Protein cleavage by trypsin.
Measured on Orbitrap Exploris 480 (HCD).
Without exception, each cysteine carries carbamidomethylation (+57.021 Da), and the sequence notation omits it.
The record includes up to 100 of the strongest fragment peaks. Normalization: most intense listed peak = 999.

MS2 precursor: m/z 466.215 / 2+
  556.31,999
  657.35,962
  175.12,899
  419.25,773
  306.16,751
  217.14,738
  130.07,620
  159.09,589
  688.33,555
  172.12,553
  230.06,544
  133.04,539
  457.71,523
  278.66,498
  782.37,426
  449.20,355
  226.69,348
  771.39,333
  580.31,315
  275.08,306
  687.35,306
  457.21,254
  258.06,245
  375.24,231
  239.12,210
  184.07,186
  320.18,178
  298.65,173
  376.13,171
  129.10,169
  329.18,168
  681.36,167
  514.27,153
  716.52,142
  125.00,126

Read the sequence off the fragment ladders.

Converting the precursor at m/z 466.215 (2+) to neutral mass gives 930.415 Da.

y series, C-terminal residue first, counted from water plus a proton (19.018):
y1 175.12: +156.10 = R
y2 306.16: +131.04 = M
y3 419.25: +113.09 = L/I
y4 556.31: +137.06 = H
y5 657.35: +101.04 = T
y6 771.39: +114.04 = N
Interval from the last y ion to the full peptide (MH+): 160.03 = C(+57.02)

b ladder as read from the N-terminus, with a proton (1.007) as the base:
b2 275.08: +274.07 = a gap that may be C(+57.02) + N (this step gives no order)
b3 376.13: +101.05 = T

The peptide assignment is CNTHLMR, for which the calculated mass is 930.416 Da. Note that the steps do not separate L from I.

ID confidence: secure, 99%
Ions assigned: 133.04 [a1] | 175.12 [y1] | 239.12 [int(TH)] | 258.06 [b2-NH3] | 275.08 [b2] | 278.66 [y4²⁺] | 306.16 [y2] | 320.18 [y5-H2O²⁺] | 329.18 [y5²⁺] | 376.13 [b3] | 419.25 [y3] | 457.21 [prec-H2O²⁺] | 457.71 [prec-NH3²⁺] | 556.31 [y4] | 657.35 [y5] | 771.39 [y6]